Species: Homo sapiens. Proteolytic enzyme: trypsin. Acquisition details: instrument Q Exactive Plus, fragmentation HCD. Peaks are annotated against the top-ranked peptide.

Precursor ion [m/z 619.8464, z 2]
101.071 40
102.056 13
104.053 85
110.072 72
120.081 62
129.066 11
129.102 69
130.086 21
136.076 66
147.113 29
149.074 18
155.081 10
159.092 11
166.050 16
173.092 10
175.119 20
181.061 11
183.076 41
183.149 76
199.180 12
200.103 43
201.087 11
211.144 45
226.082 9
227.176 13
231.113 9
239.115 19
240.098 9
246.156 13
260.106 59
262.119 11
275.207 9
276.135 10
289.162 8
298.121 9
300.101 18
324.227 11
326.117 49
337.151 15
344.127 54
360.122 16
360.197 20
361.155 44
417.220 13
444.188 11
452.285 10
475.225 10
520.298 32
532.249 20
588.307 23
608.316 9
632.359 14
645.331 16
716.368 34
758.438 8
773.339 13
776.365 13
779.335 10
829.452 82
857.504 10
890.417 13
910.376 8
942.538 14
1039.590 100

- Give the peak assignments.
  imm Q	101.071
y1	175.119
b2-NH3	183.076
b2	200.103
y2	246.156
int(PIL)	324.227
y3	360.197
int(QPIL)	452.285
y4	475.225
y9++	520.298
y5	588.307
y6	716.368
y7	829.452
y8	942.538
y9	1039.590

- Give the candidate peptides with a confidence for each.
  AQPILQIDNAR
Reliability: 99%

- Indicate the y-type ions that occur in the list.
  y1, y2, y3, y4, y5, y6, y7, y8 and y9.

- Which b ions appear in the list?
  b2.

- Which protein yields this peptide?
  Keratin, type I cytoskeletal 16 (KRT16, P08779), residues 186 to 196.